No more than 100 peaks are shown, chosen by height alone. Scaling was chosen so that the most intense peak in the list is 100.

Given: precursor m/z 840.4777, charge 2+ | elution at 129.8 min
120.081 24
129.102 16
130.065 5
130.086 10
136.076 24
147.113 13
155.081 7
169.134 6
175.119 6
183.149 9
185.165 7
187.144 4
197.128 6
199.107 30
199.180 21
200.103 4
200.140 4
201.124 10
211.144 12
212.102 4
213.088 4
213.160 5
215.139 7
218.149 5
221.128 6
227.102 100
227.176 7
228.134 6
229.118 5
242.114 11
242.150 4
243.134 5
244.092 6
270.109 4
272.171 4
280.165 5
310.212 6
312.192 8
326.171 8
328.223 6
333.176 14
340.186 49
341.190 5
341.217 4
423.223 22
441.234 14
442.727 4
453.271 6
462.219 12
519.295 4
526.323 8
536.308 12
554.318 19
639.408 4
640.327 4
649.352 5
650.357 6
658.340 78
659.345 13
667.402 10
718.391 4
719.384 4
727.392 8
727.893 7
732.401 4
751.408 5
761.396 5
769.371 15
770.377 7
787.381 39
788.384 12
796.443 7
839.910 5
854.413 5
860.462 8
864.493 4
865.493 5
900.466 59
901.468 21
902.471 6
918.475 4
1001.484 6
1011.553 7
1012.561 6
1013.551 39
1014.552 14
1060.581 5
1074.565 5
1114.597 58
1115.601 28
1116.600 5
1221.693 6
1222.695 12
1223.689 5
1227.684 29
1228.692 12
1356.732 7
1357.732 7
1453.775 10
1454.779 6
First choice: LLPEITLLEPVEGEK
Confidence: 99%
Could also be: nothing close
Mods: none | Formula: C77H130N16O25 | Mass error: +0.9 ppm | Explained intensity: 58% | Cleavages seen: 11 of 14 | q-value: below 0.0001 | Neutral mass: 1678.941 Da | Order not fixed by the main ion series: P10-V11, G13-E14
Annotation:
y1-H2O: 129.10
y1-NH3: 130.09
y1: 147.11
a2: 199.18
b2: 227.18
int(ITL-H2O): 310.21
int(EPV): 326.17
int(ITL): 328.22
y3: 333.18
int(LPE): 340.19
int(LPE) isotope: 341.19
int(PEIT): 441.23
b4: 453.27
y4: 462.22
int(PEITL): 554.32
a6: 639.41
y6-H2O: 640.33
y6: 658.34
y6 isotope: 659.35
b6: 667.40
y13-H2O 2+: 718.39
y13 2+: 727.39
y13 2+ isotope: 727.89
y7-H2O: 769.37
y7-H2O isotope: 770.38
y7: 787.38
y7 isotope: 788.38
y8: 900.47
y8 isotope: 901.47
y8 2nd isotope: 902.47
y9: 1013.55
y9 isotope: 1014.55
y10: 1114.60
y10 isotope: 1115.60
y10 2nd isotope: 1116.60
y11: 1227.68
y11 isotope: 1228.69
y12: 1356.73
y12 isotope: 1357.73
y13: 1453.78
y13 isotope: 1454.78

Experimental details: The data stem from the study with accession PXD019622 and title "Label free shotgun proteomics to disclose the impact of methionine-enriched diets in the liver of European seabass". The sample was taken from Dicentrarchus labrax. Sample conditions: material: liver; time: 85 days of feeding. The proteins had been digested by trypsin. The measurements were made on Q Exactive.